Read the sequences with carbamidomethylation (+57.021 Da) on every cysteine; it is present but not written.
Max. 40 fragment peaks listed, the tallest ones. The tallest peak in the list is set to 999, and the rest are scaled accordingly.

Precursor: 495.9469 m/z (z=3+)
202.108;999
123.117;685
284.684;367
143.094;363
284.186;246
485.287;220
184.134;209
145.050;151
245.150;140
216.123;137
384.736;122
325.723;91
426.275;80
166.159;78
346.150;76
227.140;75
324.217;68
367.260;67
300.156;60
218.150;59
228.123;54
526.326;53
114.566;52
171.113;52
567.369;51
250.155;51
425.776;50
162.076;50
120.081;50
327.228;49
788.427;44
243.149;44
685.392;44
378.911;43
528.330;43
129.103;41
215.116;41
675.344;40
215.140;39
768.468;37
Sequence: LGELATLLADRDAK (0.90)
Modifications: none
Monoisotopic mass: 1484.8199 Da
Error: -0.7 ppm
Bond coverage: 5 of 13
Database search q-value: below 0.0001
Source protein: BRO1 domain-containing protein (Esi_0017_0013, D7FMH5)
Location: 547-560
Measured neutral mass: 1484.819 Da
Assignments:
mz,ion
300.16,b3
218.15,y2
171.11,b2
788.43,y7
129.10,y1-H2O
675.34,y6

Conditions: organism=Ectocarpus siliculosus. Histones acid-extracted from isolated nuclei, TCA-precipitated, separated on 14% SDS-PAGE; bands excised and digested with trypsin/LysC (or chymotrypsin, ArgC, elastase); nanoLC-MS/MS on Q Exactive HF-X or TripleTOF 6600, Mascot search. The protein sample was treated with trypsin for digestion. Run on Q Exactive HF-X, fragmented with HCD.